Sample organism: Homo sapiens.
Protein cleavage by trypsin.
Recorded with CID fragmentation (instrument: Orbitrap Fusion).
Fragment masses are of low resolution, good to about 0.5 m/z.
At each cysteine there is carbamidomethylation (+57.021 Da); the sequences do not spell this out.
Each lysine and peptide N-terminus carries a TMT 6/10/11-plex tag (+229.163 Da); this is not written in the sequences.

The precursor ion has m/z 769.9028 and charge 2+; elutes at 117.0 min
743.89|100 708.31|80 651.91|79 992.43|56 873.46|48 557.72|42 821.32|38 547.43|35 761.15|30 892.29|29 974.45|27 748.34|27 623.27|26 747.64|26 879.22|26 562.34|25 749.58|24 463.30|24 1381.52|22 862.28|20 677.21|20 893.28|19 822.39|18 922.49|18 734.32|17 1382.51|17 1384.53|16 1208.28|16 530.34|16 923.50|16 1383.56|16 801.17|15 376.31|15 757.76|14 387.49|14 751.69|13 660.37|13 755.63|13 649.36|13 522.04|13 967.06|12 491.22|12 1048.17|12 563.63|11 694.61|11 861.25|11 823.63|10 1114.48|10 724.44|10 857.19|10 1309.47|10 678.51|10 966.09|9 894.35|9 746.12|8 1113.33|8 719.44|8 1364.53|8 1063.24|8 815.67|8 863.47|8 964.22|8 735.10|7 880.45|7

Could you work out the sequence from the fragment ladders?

The precursor appears at m/z 769.9028 with charge 2+; its neutral mass is 1537.791 Da.

Reading from the C-terminal end, the y series starts at water plus a proton (19.018):
y(n) 547.43: +528.41 = a stretch of undetermined residues
y(n) 660.37: +112.94 = L/I
y(n) 862.28: +201.91 = a gap, perhaps A + M, or D + S, or T + T
y(n) 1048.17: +185.89 = W
y(n) 1208.28: +160.11 = C(+57.02)
From the last y ion to the whole peptide (MH+): 330.52 = T with the terminal +229.16

b ions read from the N-terminal end; the starting point is a proton (1.007):
b2 491.22: +490.21 = a gap, perhaps C(+57.02) + T, or F + N, or M(+15.99) + N, after taking off the terminal +229.16
b3 677.21: +185.99 = W
b5 879.22: +202.01 = a gap, perhaps A + M, or D + S, or T + T
b6 992.43: +113.21 = L/I
b(n) 1364.53: +372.10 = tentatively W + W
Remainder from the last b ion to MH+ minus water: 156.26 = R

Together the steps give TCW(202.01 Da)L(372.10 Da)R, with each open stretch written as its mass. L stands for leucine or isoleucine, which have the same mass.

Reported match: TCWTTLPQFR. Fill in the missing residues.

- TT: calculated 202.095, observed 202.01
- PQF: calculated 372.180, observed 372.10
The peptide's calculated mass is 1537.791 Da.

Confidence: near certain
Assigned peaks: 547.43 = y4 | 660.37 = y5 | 862.28 = y7 | 1048.17 = y8 | 1208.28 = y9 | 491.22 = b2 | 677.21 = b3 | 879.22 = b5 | 992.43 = b6 | 1364.53 = b9 | 861.25 = b5-H2O | 974.45 = b6-H2O | 463.30 = a2 | 649.36 = a3 | 964.22 = a6 | 863.47 = y7 M+1